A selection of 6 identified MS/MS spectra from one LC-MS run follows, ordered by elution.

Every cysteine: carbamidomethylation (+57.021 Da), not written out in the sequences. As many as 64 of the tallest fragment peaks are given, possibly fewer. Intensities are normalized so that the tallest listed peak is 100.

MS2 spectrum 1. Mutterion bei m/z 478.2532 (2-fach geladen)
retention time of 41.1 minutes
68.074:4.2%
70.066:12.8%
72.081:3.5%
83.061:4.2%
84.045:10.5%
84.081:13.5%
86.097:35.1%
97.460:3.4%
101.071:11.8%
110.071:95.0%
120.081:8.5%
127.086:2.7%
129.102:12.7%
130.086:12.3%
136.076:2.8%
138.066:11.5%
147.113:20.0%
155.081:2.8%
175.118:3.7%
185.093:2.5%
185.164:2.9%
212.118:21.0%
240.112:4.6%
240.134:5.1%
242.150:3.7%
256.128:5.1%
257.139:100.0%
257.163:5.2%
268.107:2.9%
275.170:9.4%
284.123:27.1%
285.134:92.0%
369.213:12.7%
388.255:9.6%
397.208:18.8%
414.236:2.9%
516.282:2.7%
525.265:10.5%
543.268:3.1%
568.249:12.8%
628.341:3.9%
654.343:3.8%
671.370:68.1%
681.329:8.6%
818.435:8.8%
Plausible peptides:
- HFPGEIQK: 99%
Source protein: Soluble inorganic pyrophosphatase 1, chloroplastic (ppa1, Q93Y52)
Peak labels: y1 = 147.113; y2 = 275.170; y3 = 388.255; y6 = 671.370; y7 = 818.435; b2 = 285.134; b5 = 568.249; b6 = 681.329; y1-18 = 129.102; y1-17 = 130.086; y6-17 = 654.343; a2 = 257.139; int(PG-28) = 127.086; int(PG) = 155.081; int(IQ) = 242.150; int(PGE) = 284.123; int(PGEI) = 397.208; int(PGEIQ) = 525.265; immonium P = 70.066; immonium E-18 = 84.045; immonium K-17 = 84.081; immonium L/I = 86.097; immonium Q = 101.071; immonium H = 110.071; immonium F = 120.081

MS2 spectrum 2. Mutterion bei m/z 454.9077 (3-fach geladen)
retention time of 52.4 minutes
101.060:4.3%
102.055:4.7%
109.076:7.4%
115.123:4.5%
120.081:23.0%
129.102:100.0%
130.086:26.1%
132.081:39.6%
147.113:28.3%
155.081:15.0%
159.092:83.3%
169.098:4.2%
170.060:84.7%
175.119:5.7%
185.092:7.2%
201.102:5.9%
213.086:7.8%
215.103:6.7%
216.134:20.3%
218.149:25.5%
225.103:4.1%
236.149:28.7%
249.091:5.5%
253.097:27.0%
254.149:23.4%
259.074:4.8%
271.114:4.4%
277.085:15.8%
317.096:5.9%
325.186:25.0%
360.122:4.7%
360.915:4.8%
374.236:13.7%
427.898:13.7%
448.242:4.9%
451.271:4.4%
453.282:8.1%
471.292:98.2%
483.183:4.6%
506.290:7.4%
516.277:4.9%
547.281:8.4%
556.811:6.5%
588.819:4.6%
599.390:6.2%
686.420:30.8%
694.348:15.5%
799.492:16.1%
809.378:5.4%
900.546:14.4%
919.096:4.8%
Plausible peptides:
- WM[Oxidation]ETLSKPGVAK: 99%
Source protein: CR019 protein (CHLRE_03g170450v5, Q84X78)
Peak labels: y1 = 147.113; y2 = 218.149; y4 = 374.236; y5 = 471.292; y5^2 = 236.149; y6 = 599.390; y7 = 686.420; y8 = 799.492; y9 = 900.546; y11^2 = 588.819; y1-18 = 129.102; y1-17 = 130.086; y10-18^2 = 506.290; int(PG) = 155.081; int(SK) = 216.134; int(M[Oxidation]E-28) = 249.091; int(PGV) = 254.149; int(M[Oxidation]E-18) = 259.074; int(M[Oxidation]E) = 277.085; int(PGVA) = 325.186; immonium E = 102.055; immonium W = 159.092

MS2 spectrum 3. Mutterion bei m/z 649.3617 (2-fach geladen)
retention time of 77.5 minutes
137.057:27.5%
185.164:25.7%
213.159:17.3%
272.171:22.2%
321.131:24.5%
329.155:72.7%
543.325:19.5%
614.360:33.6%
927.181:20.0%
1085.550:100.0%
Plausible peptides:
- LVDELNAGTIPR: 90%
Source protein: Chloroplast triosephosphate isomerase (TIM, Q5S7Y5)
Peak labels: y2 = 272.171; y5 = 543.325; y6 = 614.360; y10 = 1085.550; b2 = 213.159; a2 = 185.164

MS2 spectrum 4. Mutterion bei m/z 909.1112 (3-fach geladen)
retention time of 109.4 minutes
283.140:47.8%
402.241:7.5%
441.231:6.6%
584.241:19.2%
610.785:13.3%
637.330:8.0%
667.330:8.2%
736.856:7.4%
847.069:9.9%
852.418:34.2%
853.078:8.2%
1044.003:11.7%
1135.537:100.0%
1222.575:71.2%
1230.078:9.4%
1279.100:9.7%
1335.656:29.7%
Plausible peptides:
- VAPGQWDLSVAEHLSPGESYAEGVAR: 90%
Source protein: Nudix hydrolase domain-containing protein (CHLRE_08g381800v5, A0A2K3DI36)
Peak labels: y4 = 402.241; y8 = 852.418; y11 = 1135.537; y12 = 1222.575; y13 = 1335.656; y14^2 = 736.856; y20^2 = 1044.003; int(PGQ) = 283.140; int(PGQWD) = 584.241

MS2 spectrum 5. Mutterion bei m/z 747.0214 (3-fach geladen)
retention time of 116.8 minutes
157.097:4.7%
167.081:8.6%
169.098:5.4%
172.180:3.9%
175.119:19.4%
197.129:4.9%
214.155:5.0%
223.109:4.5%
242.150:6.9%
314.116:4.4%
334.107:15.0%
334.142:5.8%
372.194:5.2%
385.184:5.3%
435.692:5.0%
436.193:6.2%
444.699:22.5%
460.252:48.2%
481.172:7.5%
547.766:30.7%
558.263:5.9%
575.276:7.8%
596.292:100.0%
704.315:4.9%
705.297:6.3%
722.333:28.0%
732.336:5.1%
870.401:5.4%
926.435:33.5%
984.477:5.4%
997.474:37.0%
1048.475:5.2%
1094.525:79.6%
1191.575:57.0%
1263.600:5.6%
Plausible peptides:
- QLFGEM[Oxidation]PSAAPPAGFFDGVER: 90%
Peak labels: y1 = 175.119; y4 = 460.252; y8 = 926.435; y9 = 997.474; y10 = 1094.525; y10^2 = 547.766; y11 = 1191.575; y11^2 = 596.292; b2 = 242.150; b5 = 575.276; b10 = 1048.475; b3-17 = 372.194; b6-17 = 705.297; b10-64 = 984.477; a2 = 214.155; int(GV) = 157.097; int(AP) = 169.098; int(GEM[Oxidation]) = 334.107; int(FGE) = 334.142; int(FGEM[Oxidation]) = 481.172

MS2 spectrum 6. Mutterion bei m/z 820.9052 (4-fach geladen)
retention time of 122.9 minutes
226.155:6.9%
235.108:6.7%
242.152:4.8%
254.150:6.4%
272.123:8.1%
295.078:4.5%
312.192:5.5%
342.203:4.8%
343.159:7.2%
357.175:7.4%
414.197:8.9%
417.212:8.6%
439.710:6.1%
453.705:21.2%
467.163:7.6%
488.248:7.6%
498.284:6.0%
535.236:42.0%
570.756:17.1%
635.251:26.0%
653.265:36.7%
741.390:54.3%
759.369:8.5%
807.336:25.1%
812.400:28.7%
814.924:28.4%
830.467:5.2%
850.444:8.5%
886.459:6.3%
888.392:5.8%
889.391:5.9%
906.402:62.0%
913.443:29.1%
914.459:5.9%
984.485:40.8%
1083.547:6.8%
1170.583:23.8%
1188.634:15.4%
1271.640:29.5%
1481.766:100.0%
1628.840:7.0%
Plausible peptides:
- M[Oxidation]M[Oxidation]ATSVPGVYAVGDVAAFPLTSVATGQESHVR: 90%
Source protein: monodehydroascorbate reductase (NADH) (CHLRE_17g712100v5, A0A2K3CPN0)
Peak labels: y4 = 498.284; y7 = 812.400; y8 = 913.443; y9 = 984.485; y10 = 1083.547; y11 = 1170.583; y12 = 1271.640; y14 = 1481.766; y14^2 = 741.390; y15 = 1628.840; y15^2 = 814.924; y16^2 = 850.444; b2 = 295.078; b4 = 467.163; b6 = 653.265; b8 = 807.336; b9 = 906.402; b6-18 = 635.251; b9-18 = 888.392; int(YA) = 235.108; int(VAA) = 242.152; int(VPG) = 254.150; int(VGD) = 272.123; int(PLT) = 312.192; int(AVGD) = 343.159; int(DVAA) = 357.175; int(PGVY) = 417.212; int(PGVYA) = 488.248; b9-18+i = 889.391

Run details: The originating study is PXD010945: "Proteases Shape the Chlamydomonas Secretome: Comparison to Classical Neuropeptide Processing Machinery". Origin (species): Chlamydomonas reinhardtii. Sample conditions: material: soluble secretome of mating gametes; extract: SDS-PAGE gel slice, tryptic digest. Protease for the digest: trypsin. The data come from Orbitrap Fusion.